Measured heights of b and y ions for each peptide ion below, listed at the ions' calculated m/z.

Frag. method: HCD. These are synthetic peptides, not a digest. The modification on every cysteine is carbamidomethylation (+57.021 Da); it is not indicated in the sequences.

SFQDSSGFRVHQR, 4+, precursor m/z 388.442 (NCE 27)
175.119 195 y1
235.108 130 b2
300.503 33 y7^3+
303.178 109 y2
329.514 76 y8^3+
348.207 65 y5^2+
358.525 119 y9^3+
396.867 22 y10^3+
421.741 174 y6^2+
440.236 87 y3
450.252 999 y7^2+
493.768 858 y8^2+
537.284 717 y9^2+
594.797 532 y10^2+
658.826 65 y11^2+

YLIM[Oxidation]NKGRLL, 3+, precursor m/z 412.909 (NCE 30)
132.102 70 y1
245.186 20 y2
277.155 90 b2
350.727 70 y6^2+
401.287 10 y3
424.245 629 y7^2+
458.309 290 y4
480.787 999 y8^2+
537.329 529 y9^2+
586.404 110 y5
700.446 320 y6
847.482 120 y7

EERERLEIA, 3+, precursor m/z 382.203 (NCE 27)
203.139 10 y2
350.672 30 b5^2+
407.214 60 b6^2+
471.736 999 b7^2+
528.278 140 b8^2+

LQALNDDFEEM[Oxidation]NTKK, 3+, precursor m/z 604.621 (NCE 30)
147.113 120 y1
242.150 599 b2
275.208 40 y2
313.187 200 b3
376.255 40 y3
383.692 10 y6^2+
448.213 10 y7^2+
490.298 50 y4
521.747 90 y8^2+
579.261 90 y9^2+
636.774 140 y10^2+
637.334 80 y5
693.796 509 y11^2+
750.338 290 y12^2+
766.376 180 y6
770.368 40 b7
785.856 999 y13^2+
833.375 30 b14^2+
849.886 110 y14^2+
895.419 230 y7
1042.487 160 y8
1157.514 120 y9
1272.541 110 y10
1386.584 90 y11

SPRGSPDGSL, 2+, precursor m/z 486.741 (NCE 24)
132.102 400 y1
219.134 689 y2
276.155 60 y3
291.653 40 b6^2+
341.193 30 b3
349.167 70 b7^2+
377.678 200 b8^2+
391.182 60 y4
421.194 919 b9^2+
443.225 30 y9^2+
485.247 619 b5
488.235 509 y5
582.299 30 b6
697.326 250 b7
754.348 999 b8
841.380 799 b9

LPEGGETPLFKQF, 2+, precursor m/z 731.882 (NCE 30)
166.086 410 y1
211.144 340 b2
294.145 509 y2
340.187 130 b3
422.240 579 y3
454.230 80 b5
569.308 280 y4
583.272 130 b6
649.343 619 b12^2+
675.340 999 y12^2+
684.320 240 b7
779.445 450 y6
894.457 310 b9
1041.525 290 b10
1123.578 230 y10
1169.620 310 b11
1252.621 230 y11

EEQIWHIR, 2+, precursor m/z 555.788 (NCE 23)
175.119 190 y1
259.092 120 b2
288.203 200 y2
306.174 20 y4^2+
362.716 30 y5^2+
387.151 320 b3
425.262 500 y3
426.746 370 y6^2+
491.267 180 y7^2+
500.235 140 b4
611.341 999 y4
686.314 60 b5
724.425 390 y5
823.373 80 b6
852.484 270 y6
936.457 80 b7
981.526 20 y7

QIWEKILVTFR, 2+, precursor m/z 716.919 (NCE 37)
175.119 310 y1
242.150 320 b2
322.187 80 y2
423.235 190 y3
428.229 70 b3
438.787 80 y7^2+
522.303 330 y4
596.348 80 y9^2+
635.388 819 y5
748.472 909 y6
876.567 789 y7
1005.609 669 y8
1191.688 999 y9

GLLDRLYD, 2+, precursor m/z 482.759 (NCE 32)
134.045 90 y1
171.113 150 b2
297.108 70 y2
397.706 20 y6^2+
555.325 140 b5
566.293 160 y4
668.409 130 b6
681.320 519 y5
794.404 999 y6
831.472 50 b7

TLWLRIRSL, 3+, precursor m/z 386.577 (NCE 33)
132.102 80 y1
215.139 30 b2
219.134 20 y2
322.714 60 y5^2+
375.235 20 y3
379.256 90 y6^2+
472.295 999 y7^2+
488.319 40 y4
514.302 20 b4
528.837 280 y8^2+
644.420 10 y5